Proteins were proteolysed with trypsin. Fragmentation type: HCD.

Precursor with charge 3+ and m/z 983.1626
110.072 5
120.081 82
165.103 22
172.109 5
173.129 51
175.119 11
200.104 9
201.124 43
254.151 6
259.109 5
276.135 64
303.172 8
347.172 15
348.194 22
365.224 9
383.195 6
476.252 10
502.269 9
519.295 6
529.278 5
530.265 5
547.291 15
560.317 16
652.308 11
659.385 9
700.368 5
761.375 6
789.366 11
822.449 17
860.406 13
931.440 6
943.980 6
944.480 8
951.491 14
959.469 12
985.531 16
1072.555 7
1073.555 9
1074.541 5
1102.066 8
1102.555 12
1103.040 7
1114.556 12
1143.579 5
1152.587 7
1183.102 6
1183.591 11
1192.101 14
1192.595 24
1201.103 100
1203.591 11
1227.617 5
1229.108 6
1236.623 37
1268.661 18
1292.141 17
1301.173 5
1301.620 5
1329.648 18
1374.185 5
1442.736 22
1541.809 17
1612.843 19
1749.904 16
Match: SLFQAPTGTGTHHAVLQSYEYVSQGLR
Confidence: near certain, 99%
Modifications: none | Theoretical neutral mass: 2946.4624 Da | Precursor mass error: +1.2 ppm | Cleavages seen: 19 of 26 | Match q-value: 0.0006 | Residues whose order the peaks leave open: S1-L2, T9-T11, Q17-S18, S23-L26
Peak identities:
y22²⁺ 1201.103
imm(F) 120.081
internal-FQ 276.135
a2 173.129
b2 201.124
y23²⁺ 1236.623
y22-NH3²⁺ 1192.595
b3 348.194
y12 1442.736
y14 1612.843
y11 1329.648
y24-NH3²⁺ 1292.141
y13 1541.809
y7 822.449
y15 1749.904
y5 560.317
b5 547.291
internal-FQA 347.172
y22-H2O²⁺ 1192.101
y8 951.491
y9 1114.556
y10-H2O 1183.591
y1 175.119
b4 476.252
internal-QA 200.104
y19²⁺ 1073.555
y6 659.385
y16²⁺+i 944.480
y20²⁺ 1102.066
y21²⁺ 1152.587
b23-H2O²⁺ 1229.108
y16²⁺ 943.980
a5 519.295
y23-H2O²⁺ 1227.617
y25²⁺ 1374.185
internal-QA-CO 172.109
y21-H2O²⁺ 1143.579
b5-NH3 530.265
b5-H2O 529.278
imm(H) 110.072